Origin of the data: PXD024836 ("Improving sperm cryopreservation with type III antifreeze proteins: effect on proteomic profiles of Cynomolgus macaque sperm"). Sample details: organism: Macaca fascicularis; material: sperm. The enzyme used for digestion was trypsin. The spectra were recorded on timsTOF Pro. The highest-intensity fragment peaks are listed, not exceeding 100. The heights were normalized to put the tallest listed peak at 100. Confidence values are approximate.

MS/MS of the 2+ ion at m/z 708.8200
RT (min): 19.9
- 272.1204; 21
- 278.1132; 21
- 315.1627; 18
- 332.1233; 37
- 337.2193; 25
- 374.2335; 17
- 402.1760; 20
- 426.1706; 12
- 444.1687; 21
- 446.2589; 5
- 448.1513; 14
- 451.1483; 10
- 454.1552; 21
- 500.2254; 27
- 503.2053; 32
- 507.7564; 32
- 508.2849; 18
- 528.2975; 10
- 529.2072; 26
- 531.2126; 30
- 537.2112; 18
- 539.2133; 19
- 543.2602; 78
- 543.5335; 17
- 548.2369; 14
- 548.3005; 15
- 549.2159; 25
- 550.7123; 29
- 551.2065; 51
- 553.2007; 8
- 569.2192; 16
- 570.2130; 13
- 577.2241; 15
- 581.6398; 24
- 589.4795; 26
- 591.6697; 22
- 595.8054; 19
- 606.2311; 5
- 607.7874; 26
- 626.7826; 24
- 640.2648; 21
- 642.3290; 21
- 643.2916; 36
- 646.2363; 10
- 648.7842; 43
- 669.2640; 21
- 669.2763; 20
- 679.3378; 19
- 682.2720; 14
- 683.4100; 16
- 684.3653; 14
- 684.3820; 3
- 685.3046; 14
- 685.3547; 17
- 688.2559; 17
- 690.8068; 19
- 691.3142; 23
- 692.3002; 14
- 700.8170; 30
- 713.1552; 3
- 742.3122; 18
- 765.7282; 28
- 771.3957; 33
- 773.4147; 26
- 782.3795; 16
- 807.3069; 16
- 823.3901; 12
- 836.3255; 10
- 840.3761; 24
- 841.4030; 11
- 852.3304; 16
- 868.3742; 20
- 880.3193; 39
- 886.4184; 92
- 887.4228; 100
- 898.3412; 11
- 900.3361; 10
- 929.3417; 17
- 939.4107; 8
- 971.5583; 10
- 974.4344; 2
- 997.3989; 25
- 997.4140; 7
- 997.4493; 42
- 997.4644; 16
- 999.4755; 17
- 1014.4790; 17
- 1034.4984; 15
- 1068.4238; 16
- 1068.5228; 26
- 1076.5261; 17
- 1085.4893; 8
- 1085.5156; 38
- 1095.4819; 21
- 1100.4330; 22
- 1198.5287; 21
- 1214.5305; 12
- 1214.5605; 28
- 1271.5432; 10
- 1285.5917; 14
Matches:
* MAEAQDSHTEVAK	very high
Modifications: none | Formula: C57H93N17O23S | Backbone bonds with an ion: 9 of 12 | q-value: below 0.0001 | Order not shown by the fragments: H8-T9, V11-K13
Fragment annotation:
  887.4228 y8 M+1
  886.4184 y8
  543.2602 y10^2
  1085.5156 y10
  332.1233 b3
  643.2916 y12^2
  771.3957 y7
  531.2126 b5
  550.7123 b10^2
  1214.5605 y11
  607.7874 y11^2
  1100.4330 b10
  272.1204 int(AEA)
  444.1687 int(EAQD)
  1014.4790 y9
  997.4644 y9-NH3
  852.3304 b8-H2O
  684.3653 y6
  1285.5917 y12
  646.2363 b6
  446.2589 y4